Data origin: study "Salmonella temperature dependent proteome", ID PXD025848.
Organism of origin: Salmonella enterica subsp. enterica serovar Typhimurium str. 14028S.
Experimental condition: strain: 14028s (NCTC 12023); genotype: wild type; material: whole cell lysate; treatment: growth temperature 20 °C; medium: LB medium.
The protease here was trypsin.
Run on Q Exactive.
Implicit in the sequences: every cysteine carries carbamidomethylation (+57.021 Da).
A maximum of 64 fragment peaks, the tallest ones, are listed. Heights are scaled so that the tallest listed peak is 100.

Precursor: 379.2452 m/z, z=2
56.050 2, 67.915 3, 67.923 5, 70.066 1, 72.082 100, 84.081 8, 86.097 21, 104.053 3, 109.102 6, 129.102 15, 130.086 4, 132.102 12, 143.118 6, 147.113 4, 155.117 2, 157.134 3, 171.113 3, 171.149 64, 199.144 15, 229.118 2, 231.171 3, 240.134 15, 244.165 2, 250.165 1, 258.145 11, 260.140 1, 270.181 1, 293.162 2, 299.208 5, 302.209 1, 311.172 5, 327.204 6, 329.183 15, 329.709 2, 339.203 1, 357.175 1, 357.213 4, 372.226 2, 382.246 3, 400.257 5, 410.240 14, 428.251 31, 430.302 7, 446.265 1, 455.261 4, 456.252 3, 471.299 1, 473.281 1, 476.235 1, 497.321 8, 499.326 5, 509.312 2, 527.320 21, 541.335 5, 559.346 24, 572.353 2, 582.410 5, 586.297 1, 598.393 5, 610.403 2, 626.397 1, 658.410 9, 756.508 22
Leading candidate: VVEKAVL (prob. 0.99)
Mods: none
Share of listed intensity explained: 73%
Backbone bonds with an ion: 6 of 6
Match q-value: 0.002
Neutral mass: 756.476 Da
Stretches of unproven order: none
Peak labels: 72.082 -> Imm-V, 84.081 -> Imm-K-NH3, 86.097 -> Imm-L/I, 132.102 -> y1, 143.118 -> int AV-CO, 171.113 -> int AV, 171.149 -> a2, 199.144 -> b2, 229.118 -> int VE, 231.171 -> y2, 240.134 -> int EK-H2O, 258.145 -> int EK, 299.208 -> int KAV, 302.209 -> y3, 311.172 -> int EKA-H2O, 329.183 -> int EKA, 329.709 -> y6^2, 339.203 -> int VEK-H2O, 357.213 -> int VEK, 428.251 -> int VEKA, 430.302 -> y4, 499.326 -> a5, 509.312 -> b5-H2O, 527.320 -> b5, 541.335 -> y5-H2O, 559.346 -> y5, 658.410 -> y6